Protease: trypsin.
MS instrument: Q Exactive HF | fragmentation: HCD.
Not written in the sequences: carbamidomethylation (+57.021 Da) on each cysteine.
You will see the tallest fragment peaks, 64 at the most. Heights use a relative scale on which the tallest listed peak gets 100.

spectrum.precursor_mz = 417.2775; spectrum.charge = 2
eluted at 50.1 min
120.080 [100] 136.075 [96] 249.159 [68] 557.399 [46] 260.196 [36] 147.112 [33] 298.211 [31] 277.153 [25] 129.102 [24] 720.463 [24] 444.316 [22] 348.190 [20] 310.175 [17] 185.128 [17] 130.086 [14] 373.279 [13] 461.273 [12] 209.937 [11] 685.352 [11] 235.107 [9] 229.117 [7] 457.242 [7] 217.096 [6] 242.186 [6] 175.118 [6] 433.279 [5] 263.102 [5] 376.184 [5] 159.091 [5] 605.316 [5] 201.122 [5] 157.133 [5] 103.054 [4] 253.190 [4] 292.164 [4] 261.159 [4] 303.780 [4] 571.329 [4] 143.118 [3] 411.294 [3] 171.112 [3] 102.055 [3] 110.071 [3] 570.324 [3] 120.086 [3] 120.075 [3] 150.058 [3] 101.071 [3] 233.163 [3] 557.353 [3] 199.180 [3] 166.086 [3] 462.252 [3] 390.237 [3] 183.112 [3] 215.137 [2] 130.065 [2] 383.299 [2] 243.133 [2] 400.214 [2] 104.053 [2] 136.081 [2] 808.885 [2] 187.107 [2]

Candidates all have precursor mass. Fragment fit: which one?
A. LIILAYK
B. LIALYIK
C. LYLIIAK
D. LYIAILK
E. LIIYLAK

Option D, LYIAILK.

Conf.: 0.99
Fragment matches:
136.08 → Imm-Y
249.16 → a2
557.40 → y5
260.20 → y2
147.11 → y1
298.21 → int(IAI)
277.15 → b2
129.10 → y1-H2O
720.46 → y6
444.32 → y4
348.19 → int(YIA)
185.13 → int(IA)
130.09 → y1-NH3
373.28 → y3
461.27 → b4
242.19 → y2-H2O
433.28 → a4
157.13 → int(IA-CO)
411.29 → int(IAIL)
390.24 → b3